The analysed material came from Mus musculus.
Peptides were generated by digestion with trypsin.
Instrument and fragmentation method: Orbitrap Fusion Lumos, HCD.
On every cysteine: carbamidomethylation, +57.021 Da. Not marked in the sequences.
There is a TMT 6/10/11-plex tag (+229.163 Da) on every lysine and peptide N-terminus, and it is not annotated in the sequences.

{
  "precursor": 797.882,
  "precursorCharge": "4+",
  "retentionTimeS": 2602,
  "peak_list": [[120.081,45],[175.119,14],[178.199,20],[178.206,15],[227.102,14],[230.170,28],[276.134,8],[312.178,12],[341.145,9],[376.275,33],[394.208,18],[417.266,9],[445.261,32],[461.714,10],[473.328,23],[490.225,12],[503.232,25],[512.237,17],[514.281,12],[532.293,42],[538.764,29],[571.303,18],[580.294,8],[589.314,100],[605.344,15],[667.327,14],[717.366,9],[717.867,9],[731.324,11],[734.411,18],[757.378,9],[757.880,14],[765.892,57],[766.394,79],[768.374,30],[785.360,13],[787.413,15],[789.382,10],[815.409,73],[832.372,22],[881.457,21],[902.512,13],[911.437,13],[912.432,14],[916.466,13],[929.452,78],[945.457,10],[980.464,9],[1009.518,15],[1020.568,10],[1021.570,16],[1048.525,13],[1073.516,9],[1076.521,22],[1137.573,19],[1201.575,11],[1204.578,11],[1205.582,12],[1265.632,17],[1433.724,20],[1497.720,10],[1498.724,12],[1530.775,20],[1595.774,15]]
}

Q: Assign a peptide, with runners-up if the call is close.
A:
- SGASGPENFQVGSM(ox)PPAQQQITSGQM(ox)HR (prob. 99%)

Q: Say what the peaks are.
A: 589.314 = b(5), 929.452 = b(8), 815.409 = b(7), 120.081 = immonium F, 532.293 = b(4), 445.261 = b(3), 768.374 = y(7)-CH4SO, 230.170 = cleaved tag, 832.372 = y(7), 1076.521 = b(9), 881.457 = y(8)-CH4SO, 1530.775 = y(14)-CH4SO, 1433.724 = y(13)-CH4SO, 1137.573 = y(10)-CH4SO, 394.208 = internal-PPAQ, 571.303 = b(5)-H2O, 1265.632 = y(11)-CH4SO, 787.413 = a(7), 1009.518 = y(9)-CH4SO, 175.119 = y(1), 667.327 = y(6)-CH4SO, 227.102 = internal-PE, 912.432 = b(8)-NH3, 911.437 = b(8)-H2O, 1048.525 = a(9), 1498.724 = y(13)+i, 1205.582 = b(10)+i, 312.178 = y(2), 514.281 = b(4)-H2O, 1204.578 = b(10), 1201.575 = y(10), 731.324 = y(6), 1497.720 = y(13), 789.382 = y(14)-NH3²⁺, 945.457 = y(8), 1073.516 = y(9), 341.145 = internal-PEN, 417.266 = a(3), 580.294 = y(5)-CH4SO, 276.134 = internal-FQ

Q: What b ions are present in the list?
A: b3, b4, b5, b7, b8, b9 and b10.